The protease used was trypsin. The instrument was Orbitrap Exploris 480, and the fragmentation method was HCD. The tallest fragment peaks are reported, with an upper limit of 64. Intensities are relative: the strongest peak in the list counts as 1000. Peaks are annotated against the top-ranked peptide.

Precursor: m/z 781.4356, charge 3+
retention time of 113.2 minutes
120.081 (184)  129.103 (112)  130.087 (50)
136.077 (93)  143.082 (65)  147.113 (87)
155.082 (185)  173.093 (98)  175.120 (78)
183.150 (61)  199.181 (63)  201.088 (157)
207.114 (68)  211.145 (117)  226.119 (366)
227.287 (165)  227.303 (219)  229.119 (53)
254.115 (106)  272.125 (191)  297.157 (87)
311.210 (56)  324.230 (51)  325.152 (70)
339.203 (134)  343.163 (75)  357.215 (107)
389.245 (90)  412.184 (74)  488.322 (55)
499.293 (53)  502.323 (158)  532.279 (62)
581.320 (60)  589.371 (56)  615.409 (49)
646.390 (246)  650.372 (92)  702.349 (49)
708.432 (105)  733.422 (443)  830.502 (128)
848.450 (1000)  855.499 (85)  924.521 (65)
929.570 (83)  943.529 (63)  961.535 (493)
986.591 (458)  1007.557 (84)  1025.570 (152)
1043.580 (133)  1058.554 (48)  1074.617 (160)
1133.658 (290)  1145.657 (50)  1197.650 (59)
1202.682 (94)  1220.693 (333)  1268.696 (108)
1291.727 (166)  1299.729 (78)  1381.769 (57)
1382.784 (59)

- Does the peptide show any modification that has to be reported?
  No.

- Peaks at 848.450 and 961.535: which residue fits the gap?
  Between the peaks lies a gap of 113.085, matching leucine or isoleucine (L/I), for which the residue mass is 113.084.

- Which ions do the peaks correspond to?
  - y1 +R, 175.120
- y4 +VIT, 488.322
- y5 +T, 589.371
- y6 +G, 646.390
- y7 +S, 733.422
- y8 +D, 848.450
- y9 +I, 961.535
- y10 +L, 1074.617
- y11 +A, 1145.657
- y12 +G, 1202.682
- y13 +P, 1299.729
- y13++, 650.372
- b2 +LP, 211.145
- b3 +I, 324.230
- b7, 708.432
- b8 +F, 855.499
- b10 +ST, 1043.580
- b12 +PG, 1197.650
- b13 +A, 1268.696
- b14 +L, 1381.769
- y9-H2O, 943.529
- y14-H2O, 1382.784
- b9-H2O, 924.521
- b10-H2O, 1025.570
- a2, 183.150
- PG internal, 155.082
- PGA internal, 226.119
- ID internal, 229.119
- PGAL internal, 339.203
- STPG internal, 343.163
- PSTVF internal, 532.279
- Imm-F, 120.081

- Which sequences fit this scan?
  LPIPSTVFSTPGALIDSGTVITR (prob. 0.99)

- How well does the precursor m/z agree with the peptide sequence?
  Error -1.9 ppm vs. calculated m/z 781.4370.

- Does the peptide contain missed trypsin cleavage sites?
  Count: 0.